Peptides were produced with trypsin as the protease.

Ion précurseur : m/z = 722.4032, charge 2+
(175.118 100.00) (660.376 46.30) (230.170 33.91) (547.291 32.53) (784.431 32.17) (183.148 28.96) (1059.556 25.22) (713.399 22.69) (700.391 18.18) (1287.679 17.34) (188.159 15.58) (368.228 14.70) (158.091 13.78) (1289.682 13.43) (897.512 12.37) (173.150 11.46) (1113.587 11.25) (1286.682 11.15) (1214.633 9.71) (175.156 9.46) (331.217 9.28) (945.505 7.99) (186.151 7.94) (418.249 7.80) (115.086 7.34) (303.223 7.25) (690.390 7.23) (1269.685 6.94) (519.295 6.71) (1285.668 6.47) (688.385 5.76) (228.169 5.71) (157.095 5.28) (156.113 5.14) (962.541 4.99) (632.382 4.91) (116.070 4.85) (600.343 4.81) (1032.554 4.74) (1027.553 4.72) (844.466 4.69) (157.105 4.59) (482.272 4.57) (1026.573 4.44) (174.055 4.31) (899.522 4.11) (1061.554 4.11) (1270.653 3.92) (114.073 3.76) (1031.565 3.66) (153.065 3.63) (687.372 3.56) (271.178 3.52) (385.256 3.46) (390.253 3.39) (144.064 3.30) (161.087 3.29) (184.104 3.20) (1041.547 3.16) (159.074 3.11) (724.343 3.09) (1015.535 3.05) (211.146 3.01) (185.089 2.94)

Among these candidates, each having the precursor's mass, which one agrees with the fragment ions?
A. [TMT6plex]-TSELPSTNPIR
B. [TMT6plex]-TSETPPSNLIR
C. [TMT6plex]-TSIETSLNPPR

Option: A; peptide: [TMT6plex]-TSELPSTNPIR.

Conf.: 99%
Peak assignments:
- y1-NH3, 158.09
- y1, 175.12
- tag ion, 230.17
- y2-NH3, 271.18
- a1, 303.22
- b1, 331.22
- y3-NH3, 368.23
- y3, 385.26
- a2, 390.25
- b2, 418.25
- y4-NH3, 482.27
- a3, 519.30
- b3, 547.29
- y5, 600.34
- a4, 632.38
- b4, 660.38
- y6, 687.37
- precursor-H2O++, 713.40
- y7, 784.43
- b6, 844.47
- y8, 897.51
- b7, 945.51
- b8-H2O, 1041.55
- b8, 1059.56
- y10, 1113.59
- b10, 1269.69